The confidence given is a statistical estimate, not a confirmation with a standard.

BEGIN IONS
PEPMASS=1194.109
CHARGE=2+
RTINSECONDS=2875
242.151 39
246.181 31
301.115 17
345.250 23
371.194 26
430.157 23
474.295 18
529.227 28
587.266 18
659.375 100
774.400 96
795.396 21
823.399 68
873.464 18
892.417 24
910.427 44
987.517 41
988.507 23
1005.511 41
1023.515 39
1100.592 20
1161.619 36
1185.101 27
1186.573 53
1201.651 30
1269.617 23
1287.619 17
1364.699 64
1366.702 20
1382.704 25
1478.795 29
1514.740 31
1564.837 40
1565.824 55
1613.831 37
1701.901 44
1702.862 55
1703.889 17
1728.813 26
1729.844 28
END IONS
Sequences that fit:
#1 LQESEVHSIYTLNVN[Deamidated]GQEVVK (near certain)
PTMs: deamidation on N15
Chemical formula: C104H167N27O37
Matched intensity: 79%
Cleavages seen: 16 of 20
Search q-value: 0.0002
Measured neutral mass: 2386.203 Da
Residues whose order the peaks leave open: L1-Q2, S4-E5, G16-Q17, V20-K21
Interpreted peaks:
y6	659.38
y7	774.40
b7	823.40
y12	1364.70
b10	1186.57
b8	910.43
y15	1701.90
b9-H2O	1005.51
y9	987.52
y14	1564.84
b9	1023.52
b2	242.15
b14	1613.83
b13	1514.74
y2	246.18
y11	1201.65
precursor-H2O++	1185.10
b3	371.19
b15	1728.81
b12-H2O	1382.70
b8-H2O	892.42
int(N[Deamidated]GQE)	430.16
b11-H2O	1269.62
y3	345.25
a7	795.40
y10	1100.59
y4	474.30
y8	873.46
b5	587.27
b11	1287.62
int(N[Deamidated]GQ)	301.12

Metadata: Digested with trypsin. The spectra were recorded with HCD fragmentation.